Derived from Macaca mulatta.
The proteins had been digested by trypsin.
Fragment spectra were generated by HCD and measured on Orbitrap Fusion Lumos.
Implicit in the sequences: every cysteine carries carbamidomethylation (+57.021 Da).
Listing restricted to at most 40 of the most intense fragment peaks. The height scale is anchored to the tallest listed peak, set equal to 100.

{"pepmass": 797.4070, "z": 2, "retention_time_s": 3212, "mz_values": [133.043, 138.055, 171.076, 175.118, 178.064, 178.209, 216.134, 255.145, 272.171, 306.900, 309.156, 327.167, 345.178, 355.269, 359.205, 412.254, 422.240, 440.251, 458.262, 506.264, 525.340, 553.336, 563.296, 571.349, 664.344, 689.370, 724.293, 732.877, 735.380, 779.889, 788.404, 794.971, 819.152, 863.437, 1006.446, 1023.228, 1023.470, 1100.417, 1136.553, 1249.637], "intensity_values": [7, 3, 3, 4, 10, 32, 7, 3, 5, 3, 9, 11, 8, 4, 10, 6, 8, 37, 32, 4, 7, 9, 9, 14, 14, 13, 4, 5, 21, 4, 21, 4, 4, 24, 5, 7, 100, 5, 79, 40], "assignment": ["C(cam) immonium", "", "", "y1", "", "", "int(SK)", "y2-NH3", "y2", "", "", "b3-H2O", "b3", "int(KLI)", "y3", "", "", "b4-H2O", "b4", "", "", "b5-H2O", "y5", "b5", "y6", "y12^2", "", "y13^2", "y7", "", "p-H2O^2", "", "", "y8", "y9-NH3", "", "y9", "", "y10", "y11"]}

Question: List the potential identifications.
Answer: ESKLICQATGFSPR
Probability: 0.99

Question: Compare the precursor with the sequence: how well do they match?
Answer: Calc. m/z 797.4063, error +0.9 ppm.

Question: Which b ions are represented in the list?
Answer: b3, b4 and b5.

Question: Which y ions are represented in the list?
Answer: y1, y2, y3, y5, y6, y7, y8, y9, y10, y11, y12 and y13.